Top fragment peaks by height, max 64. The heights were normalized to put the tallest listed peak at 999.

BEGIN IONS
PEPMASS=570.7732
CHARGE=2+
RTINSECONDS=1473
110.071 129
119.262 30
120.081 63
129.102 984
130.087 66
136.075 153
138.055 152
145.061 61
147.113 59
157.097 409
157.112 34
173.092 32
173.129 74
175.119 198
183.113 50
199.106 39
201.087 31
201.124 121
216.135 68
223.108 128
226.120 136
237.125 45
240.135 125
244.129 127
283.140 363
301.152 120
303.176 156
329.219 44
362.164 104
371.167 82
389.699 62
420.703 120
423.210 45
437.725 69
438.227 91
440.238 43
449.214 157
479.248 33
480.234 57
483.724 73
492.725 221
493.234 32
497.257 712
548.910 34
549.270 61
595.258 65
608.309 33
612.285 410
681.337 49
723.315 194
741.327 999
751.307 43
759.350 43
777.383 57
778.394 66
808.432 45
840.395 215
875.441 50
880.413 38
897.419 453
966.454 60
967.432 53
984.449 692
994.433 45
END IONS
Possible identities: {"(carb)-LSGVEDGHQR": 0.90}
Elemental formula: C45H73N17O18
Precursor error: -0.1 ppm
Share of listed intensity explained: 77%
Backbone bonds with an ion: 9 of 9
Source protein: Collagen alpha-1(XV) chain (COL15A1, P39059)
Species: Homo sapiens
Precursor neutral mass: 1139.532 Da
Residues whose order the peaks leave open: none
Ions assigned: imm(H) at 110.07, a1+ at 129.10, internal-SG at 145.06, b1+ at 157.10, y1+ at 175.12, a2+ at 216.14, b2-H2O+ at 226.12, b2+ at 244.13, b3-H2O+ at 283.14, b3+ at 301.15, y2+ at 303.18, y6-H2O++ at 362.16, y6++ at 371.17, y7++ at 420.70, y3-NH3+ at 423.21, y3+ at 440.24, y8++ at 449.21, y4-H2O+ at 479.25, y4-NH3+ at 480.23, y9++ at 492.73, y4+ at 497.26, y5-NH3+ at 595.26, y5+ at 612.29, y6-H2O+ at 723.32, y6+ at 741.33, y7+ at 840.40, y8+ at 897.42, y9-NH3+ at 967.43, y9+ at 984.45

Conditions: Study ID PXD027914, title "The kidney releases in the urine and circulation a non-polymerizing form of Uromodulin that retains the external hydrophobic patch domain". Organism: Homo sapiens. Experimental condition: material: urine; method: Orbitrap Exploris 480, FAIMS 3 compensation voltages, 180 min gradient. Digested with trypsin. Fragmentation used: HCD.